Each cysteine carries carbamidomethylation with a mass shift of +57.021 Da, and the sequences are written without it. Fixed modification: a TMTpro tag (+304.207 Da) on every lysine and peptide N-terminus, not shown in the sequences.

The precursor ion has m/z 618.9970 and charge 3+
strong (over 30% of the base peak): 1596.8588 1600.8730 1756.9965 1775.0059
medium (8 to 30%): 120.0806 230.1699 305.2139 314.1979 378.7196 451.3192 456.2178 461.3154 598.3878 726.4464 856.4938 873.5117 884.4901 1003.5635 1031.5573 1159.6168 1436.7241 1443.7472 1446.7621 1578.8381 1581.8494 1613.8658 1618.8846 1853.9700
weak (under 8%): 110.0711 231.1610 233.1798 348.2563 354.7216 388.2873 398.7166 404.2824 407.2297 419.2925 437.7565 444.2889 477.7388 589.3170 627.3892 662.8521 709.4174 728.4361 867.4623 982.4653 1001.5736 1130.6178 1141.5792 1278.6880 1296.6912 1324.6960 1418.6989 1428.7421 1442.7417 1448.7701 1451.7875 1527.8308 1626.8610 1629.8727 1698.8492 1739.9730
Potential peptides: {"RPS(+79.97)EGAFQFK": "almost certain"}
Modified residues: phosphorylation on S3
Error: +0.3 ppm
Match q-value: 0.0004
Order taken from the database: P2-S3
Peaks accounted for: 120.0806 [imm F]; 231.1610 [b1++]; 305.2139 [cleaved tag]; 314.1979 [b3-H3PO4++]; 378.7196 [b4-H3PO4++]; 407.2297 [b5-H3PO4++]; 451.3192 [y1]; 456.2178 [b5++]; 461.3154 [b1]; 598.3878 [y2]; 627.3892 [b3-H3PO4]; 709.4174 [y3-NH3]; 726.4464 [y3]; 856.4938 [y4-NH3]; 873.5117 [y4]; 884.4901 [b6-H3PO4]; 982.4653 [b6]; 1001.5736 [y6]; 1031.5573 [b7-H3PO4]; 1130.6178 [y7]; 1159.6168 [b8-H3PO4]; 1296.6912 [y9-H3PO4]

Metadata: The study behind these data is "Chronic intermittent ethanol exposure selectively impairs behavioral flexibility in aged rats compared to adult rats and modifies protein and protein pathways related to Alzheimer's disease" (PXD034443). The sample originates from Rattus norvegicus. Recorded for this sample: material: hippocampus; time: aged (70 weeks old at start); extract: phosphopeptide enrichment; tmt mix: ethanol gavage and water gavage rats; fraction: 4. Proteins were cut into peptides with trypsin. Mass spectrometer: Q Exactive HF.